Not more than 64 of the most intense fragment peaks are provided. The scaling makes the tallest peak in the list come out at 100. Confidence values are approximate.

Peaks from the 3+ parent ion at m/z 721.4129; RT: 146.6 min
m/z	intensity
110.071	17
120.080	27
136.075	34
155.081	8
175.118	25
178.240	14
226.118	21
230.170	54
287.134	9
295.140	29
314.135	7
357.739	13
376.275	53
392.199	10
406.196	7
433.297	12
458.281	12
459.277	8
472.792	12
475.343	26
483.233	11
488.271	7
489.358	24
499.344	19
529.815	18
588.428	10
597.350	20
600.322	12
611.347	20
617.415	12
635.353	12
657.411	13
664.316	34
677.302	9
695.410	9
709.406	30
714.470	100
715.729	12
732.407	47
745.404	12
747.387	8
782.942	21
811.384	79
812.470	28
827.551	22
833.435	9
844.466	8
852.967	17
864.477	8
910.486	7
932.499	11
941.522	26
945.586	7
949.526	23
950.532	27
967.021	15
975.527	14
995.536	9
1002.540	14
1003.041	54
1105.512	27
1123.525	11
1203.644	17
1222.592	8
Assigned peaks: y1 376.275; y2 489.358; y3 617.415; y4 714.470; y4++ 357.739; y5 827.551; y15+++ 611.347; b4 664.316; b5 811.384; b9 1123.525; b10 1222.592; b5-CH4SO 747.387; b9-H2O 1105.512; int. PGA 226.118; imm F 120.080; tag ion 230.170
Top candidate: [TMT6plex]-TAM[Oxidation]DFPGASVILPQLK[TMT6plex]
Certainty: confident
Other candidates: -
Formula: C93[13C]8H166N20[15N]2O27S | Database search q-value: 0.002 | Measured neutral mass: 2161.217 Da | Order not shown by the fragments: A2-D4, P6-S9

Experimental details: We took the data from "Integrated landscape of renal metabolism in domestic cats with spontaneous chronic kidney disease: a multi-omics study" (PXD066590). Origin (species): Felis catus. Sample details: material: kidney cortex. The peptides come from proteins digested with trypsin. These spectra were measured on Orbitrap Fusion Lumos.